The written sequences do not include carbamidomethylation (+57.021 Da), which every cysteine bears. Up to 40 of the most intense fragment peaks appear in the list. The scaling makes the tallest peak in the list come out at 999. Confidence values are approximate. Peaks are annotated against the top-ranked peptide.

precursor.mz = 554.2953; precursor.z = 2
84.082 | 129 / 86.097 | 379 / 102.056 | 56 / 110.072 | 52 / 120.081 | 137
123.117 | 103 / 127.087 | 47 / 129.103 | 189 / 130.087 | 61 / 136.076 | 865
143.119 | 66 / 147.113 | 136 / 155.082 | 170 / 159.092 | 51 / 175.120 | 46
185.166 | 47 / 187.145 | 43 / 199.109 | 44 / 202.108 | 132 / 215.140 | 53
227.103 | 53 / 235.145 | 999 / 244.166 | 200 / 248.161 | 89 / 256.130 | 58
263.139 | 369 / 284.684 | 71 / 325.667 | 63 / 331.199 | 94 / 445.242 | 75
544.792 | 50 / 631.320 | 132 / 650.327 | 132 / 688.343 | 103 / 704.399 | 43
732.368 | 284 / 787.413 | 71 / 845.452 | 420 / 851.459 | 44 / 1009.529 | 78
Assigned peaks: y1 (147.113), y2 (244.166), y3 (331.199), y4 (445.242), y5 (631.320), y6 (732.368), y7 (845.452), b2 (263.139), y1-H2O (129.103), y1-NH3 (130.087), a2 (235.145), internal-IT-CO (187.145), internal-IT (215.140), imm K-NH3 (84.082), imm L/I (86.097), imm Y (136.076), imm W (159.092)
ID: YVITWNSPK (very strong, 99%)
Mods: none | Formula: C53H78N12O14 | Theoretical neutral mass: 1106.5760 Da | Share of listed intensity explained: 72% | Protein match: Photosystem I reaction center subunit II (psaD, D1J785) | Observed mass: 1106.576 Da | Order not fixed by the main ion series: Y1-V2

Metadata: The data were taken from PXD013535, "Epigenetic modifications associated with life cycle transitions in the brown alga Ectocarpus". Taxon: Ectocarpus siliculosus. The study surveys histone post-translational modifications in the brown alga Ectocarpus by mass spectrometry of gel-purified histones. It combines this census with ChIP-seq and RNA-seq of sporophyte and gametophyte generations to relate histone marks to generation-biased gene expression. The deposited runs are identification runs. Digestion protease: trypsin. Precursors were fragmented using HCD; instrument: Q Exactive HF-X.